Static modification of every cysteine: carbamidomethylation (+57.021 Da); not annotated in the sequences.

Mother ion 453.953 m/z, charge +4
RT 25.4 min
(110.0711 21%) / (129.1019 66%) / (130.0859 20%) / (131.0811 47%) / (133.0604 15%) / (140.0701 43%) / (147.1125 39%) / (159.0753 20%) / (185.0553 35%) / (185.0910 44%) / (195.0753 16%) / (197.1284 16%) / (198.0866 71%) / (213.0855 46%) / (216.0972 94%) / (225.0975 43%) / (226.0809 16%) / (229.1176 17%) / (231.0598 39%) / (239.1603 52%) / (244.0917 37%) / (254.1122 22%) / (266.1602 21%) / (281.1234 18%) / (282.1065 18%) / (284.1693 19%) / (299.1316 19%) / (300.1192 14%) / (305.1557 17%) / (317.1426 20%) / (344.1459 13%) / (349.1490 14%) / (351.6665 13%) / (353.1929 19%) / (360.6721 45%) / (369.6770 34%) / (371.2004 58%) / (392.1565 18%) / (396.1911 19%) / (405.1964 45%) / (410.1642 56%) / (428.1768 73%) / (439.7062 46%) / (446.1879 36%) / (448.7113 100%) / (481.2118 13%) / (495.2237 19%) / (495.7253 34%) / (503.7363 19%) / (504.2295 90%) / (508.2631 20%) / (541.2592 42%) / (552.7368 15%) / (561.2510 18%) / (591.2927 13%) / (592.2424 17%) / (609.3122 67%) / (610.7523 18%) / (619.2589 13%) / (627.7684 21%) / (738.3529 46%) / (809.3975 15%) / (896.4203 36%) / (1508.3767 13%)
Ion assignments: y1 +K = 147.1125 | y2 +H = 284.1693 | y3 +S = 371.2004 | y4 +H = 508.2631 | y5 +T = 609.3122 | y5(2+) = 305.1557 | y6 +E = 738.3529 | y6(2+) = 369.6770 | y7 +A = 809.3975 | y7(2+) = 405.1964 | y8 +S = 896.4203 | y8(2+) = 448.7113 | y11(2+) +DDQ = 627.7684 | b4 = 446.1879 | y1-H2O = 129.1019 | y1-NH3 = 130.0859 | y2-H2O = 266.1602 | y3-H2O = 353.1929 | y5-H2O = 591.2927 | y6-H2O(2+) = 360.6721 | y7-H2O(2+) = 396.1911 | y8-H2O(2+) = 439.7062 | y9-H2O(2+) = 503.7363 | y9-NH3(2+) = 504.2295 | y10-H2O(2+) = 561.2510 | y11-NH3(2+) = 619.2589 | b2-H2O = 213.0855 | b3-H2O = 300.1192 | b4-H2O = 428.1768 | b5-H2O = 541.2592 | int(SA-CO) = 131.0811 | int(SA) = 159.0753 | int(SQ-H2O) = 198.0866 | int(SQ) = 216.0972 | int(HS) = 225.0975 | int(LD) = 229.1176 | int(DD) = 231.0598 | int(DQ) = 244.0917 | int(TSQ-H2O) = 299.1316 | int(TSQ) = 317.1426 | int(LDD) = 344.1459 | H immonium = 110.0711
Likeliest peptide: ETSQLDDQSAETHSHK (0.99)
Modified residues: none
Explained intensity: 75%
Bond coverage: 10 of 15
Source protein: Osteopontin (SPP1, P10451)
Precursor neutral mass: 1811.783 Da
Stretches of unproven order: E1-Q4, D6-Q8

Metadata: organism=Homo sapiens. Ions fragmented via HCD.